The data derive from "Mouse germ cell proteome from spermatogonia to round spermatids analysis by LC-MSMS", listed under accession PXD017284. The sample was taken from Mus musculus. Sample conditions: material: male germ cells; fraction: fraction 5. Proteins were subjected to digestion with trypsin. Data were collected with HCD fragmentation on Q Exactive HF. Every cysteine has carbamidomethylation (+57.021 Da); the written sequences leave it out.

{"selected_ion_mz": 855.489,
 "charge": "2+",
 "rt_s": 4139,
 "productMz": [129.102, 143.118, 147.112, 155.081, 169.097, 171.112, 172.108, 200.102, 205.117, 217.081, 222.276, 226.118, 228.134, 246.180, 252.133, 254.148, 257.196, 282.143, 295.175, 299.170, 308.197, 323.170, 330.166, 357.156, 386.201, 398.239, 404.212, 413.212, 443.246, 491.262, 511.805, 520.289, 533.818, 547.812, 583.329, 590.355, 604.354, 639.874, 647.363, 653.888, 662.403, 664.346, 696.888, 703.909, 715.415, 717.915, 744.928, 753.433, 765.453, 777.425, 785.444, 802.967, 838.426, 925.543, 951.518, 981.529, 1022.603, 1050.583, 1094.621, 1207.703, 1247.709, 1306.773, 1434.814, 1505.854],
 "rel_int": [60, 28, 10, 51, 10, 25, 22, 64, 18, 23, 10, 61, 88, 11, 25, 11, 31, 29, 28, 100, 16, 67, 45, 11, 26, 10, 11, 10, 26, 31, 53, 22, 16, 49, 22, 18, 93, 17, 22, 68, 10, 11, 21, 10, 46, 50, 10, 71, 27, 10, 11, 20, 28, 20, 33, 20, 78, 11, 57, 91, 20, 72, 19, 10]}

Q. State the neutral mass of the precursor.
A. The expression (m/z − 1.00728) × 2 evaluates to 1708.963 Da.

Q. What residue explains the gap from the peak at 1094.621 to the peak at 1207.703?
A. Between the peaks lies a gap of 113.082, matching leucine or isoleucine (L/I), for which the residue mass is 113.084.

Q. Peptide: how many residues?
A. Length: 17 residues.

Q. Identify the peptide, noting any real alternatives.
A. KKPAGPSVSELIVQAVS (confident, 99%)

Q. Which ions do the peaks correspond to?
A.
m/z 205.117: y2
m/z 226.118: PAG internal
m/z 257.196: b2
m/z 299.170: VQA internal
m/z 323.170: PAGP internal
m/z 330.166: SEL internal
m/z 386.201: y4-H2O
m/z 398.239: VQAV internal
m/z 404.212: y4
m/z 443.246: SELI internal
m/z 491.262: b10^2
m/z 547.812: b11^2
m/z 604.354: b12^2
m/z 653.888: b13^2
m/z 717.915: b14^2
m/z 744.928: b15-NH3^2
m/z 753.433: b15^2
m/z 765.453: b8
m/z 802.967: b16^2
m/z 981.529: b10
m/z 1094.621: b11
m/z 1207.703: b12
m/z 1306.773: b13
m/z 1434.814: b14
m/z 1505.854: b15